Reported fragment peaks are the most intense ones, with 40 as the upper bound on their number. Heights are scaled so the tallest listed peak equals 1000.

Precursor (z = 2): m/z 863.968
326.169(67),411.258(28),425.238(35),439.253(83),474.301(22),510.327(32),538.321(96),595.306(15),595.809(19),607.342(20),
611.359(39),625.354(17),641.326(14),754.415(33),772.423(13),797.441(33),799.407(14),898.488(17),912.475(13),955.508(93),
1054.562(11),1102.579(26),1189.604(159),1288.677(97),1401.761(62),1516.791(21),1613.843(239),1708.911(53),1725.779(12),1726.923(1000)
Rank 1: LPDIVSFGTWHVVTR
Posterior probability: 99%
Explained intensity: 96%; Backbone bonds with an ion: 11 of 14; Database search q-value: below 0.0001; Residues whose order the peaks leave open: V12-R15
Peak labels:
326.169(67) (b(3)),411.258(28) (a(4)),425.238(35) (internal-PDIV),439.253(83) (b(4)),474.301(22) (y(4)),510.327(32) (a(5)),538.321(96) (b(5)),595.306(15) (y(10)^2),595.809(19) (y(10)^2+i),607.342(20) (b(6)-H2O),
611.359(39) (y(5)),625.354(17) (b(6)),641.326(14) (?),754.415(33) (b(7)-H2O),772.423(13) (b(7)),797.441(33) (y(6)),799.407(14) (?),898.488(17) (y(7)),912.475(13) (b(9)-H2O),955.508(93) (y(8)),
1054.562(11) (?),1102.579(26) (y(9)),1189.604(159) (y(10)),1288.677(97) (y(11)),1401.761(62) (y(12)),1516.791(21) (y(13)),1613.843(239) (y(14)),1708.911(53) (?),1725.779(12) (?),1726.923(1000) (p)

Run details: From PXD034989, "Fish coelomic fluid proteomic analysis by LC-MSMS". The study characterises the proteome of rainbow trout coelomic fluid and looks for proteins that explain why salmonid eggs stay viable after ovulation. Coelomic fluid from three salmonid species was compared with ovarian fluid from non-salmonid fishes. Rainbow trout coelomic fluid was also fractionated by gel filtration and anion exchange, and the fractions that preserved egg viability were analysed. The protease used was trypsin. What were the spectra measured on? timsTOF Pro.